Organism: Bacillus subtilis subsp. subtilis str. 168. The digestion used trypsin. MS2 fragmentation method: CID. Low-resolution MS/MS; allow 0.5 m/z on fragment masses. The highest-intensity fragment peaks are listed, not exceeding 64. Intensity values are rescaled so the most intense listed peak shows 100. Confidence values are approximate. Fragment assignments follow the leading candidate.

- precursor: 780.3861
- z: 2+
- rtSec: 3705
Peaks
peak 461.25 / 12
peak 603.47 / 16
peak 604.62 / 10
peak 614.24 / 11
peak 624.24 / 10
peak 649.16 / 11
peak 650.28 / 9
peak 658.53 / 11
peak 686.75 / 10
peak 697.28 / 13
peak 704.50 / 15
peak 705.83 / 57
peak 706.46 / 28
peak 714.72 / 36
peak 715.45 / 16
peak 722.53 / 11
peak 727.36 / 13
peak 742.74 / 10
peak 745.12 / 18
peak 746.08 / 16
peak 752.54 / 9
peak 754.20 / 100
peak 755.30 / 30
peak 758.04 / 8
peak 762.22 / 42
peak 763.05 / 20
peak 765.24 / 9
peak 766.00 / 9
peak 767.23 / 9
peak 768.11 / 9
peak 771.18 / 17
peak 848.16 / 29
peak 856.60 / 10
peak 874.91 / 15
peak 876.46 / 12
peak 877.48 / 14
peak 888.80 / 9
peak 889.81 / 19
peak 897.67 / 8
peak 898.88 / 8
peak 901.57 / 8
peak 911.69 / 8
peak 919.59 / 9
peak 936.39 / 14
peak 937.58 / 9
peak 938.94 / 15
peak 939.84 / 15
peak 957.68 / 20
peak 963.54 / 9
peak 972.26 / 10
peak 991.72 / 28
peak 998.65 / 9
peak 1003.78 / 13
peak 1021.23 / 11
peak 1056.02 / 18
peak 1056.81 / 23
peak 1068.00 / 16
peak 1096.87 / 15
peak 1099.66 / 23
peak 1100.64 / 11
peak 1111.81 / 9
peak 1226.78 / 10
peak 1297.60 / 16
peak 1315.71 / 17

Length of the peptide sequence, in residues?
13 residues.

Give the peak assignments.
461.25 = y4, 856.60 = y7, 957.68 = y8, 603.47 = b5, 704.50 = b6, 1099.66 = b9, 1315.71 = b11, 919.59 = b8-17, 1297.60 = b11-18, 1100.64 = b9 13C

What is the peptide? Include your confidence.
LVENFTTMYDTIL
How sure: 0.99
Could also be: none

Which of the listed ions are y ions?
y4, y7 and y8.